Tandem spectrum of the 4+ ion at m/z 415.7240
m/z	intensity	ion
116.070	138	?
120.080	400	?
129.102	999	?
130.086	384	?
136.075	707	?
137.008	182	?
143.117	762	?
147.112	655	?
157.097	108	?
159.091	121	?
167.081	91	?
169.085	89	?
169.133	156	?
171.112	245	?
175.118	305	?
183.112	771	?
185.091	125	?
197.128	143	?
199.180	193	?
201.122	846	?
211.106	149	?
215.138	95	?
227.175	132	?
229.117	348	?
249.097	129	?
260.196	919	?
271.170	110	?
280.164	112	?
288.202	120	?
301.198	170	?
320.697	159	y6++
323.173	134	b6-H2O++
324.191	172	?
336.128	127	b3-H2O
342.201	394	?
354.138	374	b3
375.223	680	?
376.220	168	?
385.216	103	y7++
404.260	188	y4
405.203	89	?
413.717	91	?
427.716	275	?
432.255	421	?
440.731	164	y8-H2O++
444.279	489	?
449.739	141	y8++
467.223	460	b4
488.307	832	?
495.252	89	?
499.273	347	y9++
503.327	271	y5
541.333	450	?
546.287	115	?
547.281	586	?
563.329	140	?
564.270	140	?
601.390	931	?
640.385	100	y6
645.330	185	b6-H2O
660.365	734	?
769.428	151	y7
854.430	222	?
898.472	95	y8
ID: DTHIPVVEEHVTGKV (strong, 90%)
PTMs: none
Error: +2.5 ppm
Matched intensity: 15%
Cleavages seen: 8 of 14

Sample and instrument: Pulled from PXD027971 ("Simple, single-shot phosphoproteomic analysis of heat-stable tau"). The study's record names Macaca mulatta and Rattus norvegicus. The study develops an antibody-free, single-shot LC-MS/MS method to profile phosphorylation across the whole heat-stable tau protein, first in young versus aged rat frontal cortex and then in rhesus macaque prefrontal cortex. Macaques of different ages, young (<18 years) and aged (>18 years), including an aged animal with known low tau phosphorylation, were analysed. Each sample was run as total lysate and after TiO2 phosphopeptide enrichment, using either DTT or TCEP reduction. Sample details: material: dorsolateral prefrontal cortex; time: 28.6 years of age; age group: aged; extract: heat-stable fraction, total lysate (unenriched). Digestion: trypsin. Instrument used: Q Exactive.